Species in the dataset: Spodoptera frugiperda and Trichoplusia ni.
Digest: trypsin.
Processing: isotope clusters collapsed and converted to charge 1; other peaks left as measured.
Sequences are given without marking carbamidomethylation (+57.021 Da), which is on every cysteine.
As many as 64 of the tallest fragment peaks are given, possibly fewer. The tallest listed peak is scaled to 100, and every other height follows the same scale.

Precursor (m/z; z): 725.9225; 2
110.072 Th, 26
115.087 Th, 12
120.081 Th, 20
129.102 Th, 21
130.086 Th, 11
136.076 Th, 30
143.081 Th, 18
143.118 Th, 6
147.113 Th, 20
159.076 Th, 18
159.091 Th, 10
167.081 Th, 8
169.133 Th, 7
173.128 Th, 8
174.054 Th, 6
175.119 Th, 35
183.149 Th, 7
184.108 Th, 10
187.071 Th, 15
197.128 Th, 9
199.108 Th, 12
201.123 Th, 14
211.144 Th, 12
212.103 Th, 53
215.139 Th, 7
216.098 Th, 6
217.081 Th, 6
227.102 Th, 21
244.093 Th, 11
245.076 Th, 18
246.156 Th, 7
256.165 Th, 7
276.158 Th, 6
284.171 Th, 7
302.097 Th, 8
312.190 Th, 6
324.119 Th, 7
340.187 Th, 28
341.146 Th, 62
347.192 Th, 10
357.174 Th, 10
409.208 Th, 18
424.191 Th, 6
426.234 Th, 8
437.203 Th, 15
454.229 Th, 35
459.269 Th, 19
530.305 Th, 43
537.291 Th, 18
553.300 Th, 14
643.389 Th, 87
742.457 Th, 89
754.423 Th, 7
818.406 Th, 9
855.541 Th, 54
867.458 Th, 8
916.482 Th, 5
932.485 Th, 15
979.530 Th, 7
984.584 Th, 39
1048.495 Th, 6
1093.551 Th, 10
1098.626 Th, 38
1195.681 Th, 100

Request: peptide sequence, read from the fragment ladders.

Precursor (2+) at m/z 725.9225: neutral mass 1449.830 Da.

y ladder (C-terminus first), start = water + proton (19.018):
y1 175.119: +156.101 = R
y2 246.156: +71.037 = A
y4 459.269: +213.113 = a gap (could be G + R, or N + V, in either order)
y5 530.305: +71.036 = A
y6 643.389: +113.084 = L/I
y7 742.457: +99.068 = V
y8 855.541: +113.084 = L/I
y9 984.584: +129.043 = E
y10 1098.626: +114.042 = N
y11 1195.681: +97.055 = P
Spacing between the final y ion and MH+: 255.16 = a gap (could be R + V, in either order)

From a start of one proton (1.007), the b ions read from the N-terminal end:
b2 143.081: +142.074 = a gap consistent with A + A
b3 256.165: +113.084 = L/I

These steps get as far as <gap 142.074>LPNELVLA<gap 213.113>AR, leaving the gaps open. Read L as L or I.

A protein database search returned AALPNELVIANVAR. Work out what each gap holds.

142.074 Da is AA, whose residues add up to 142.074.
213.113 Da is NV, whose residues add up to 213.111.
Whole peptide: calculated 1449.830 Da, measured 1449.830.

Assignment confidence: 0.99
Matched peaks: 115.087 -> a2; 143.081 -> b2; 175.119 -> y1; 183.149 -> int. LP-CO; 184.108 -> int. PN-CO; 211.144 -> int. LP; 212.103 -> int. PN; 216.098 -> int. NE-CO; 244.093 -> int. NE; 246.156 -> y2; 256.165 -> b3; 341.146 -> int. PNE; 357.174 -> int. NEL; 454.229 -> int. LPNE; 459.269 -> y4; 530.305 -> y5; 553.300 -> int. PNELV; 643.389 -> y6; 742.457 -> y7; 855.541 -> y8; 984.584 -> y9; 1098.626 -> y10; 1195.681 -> y11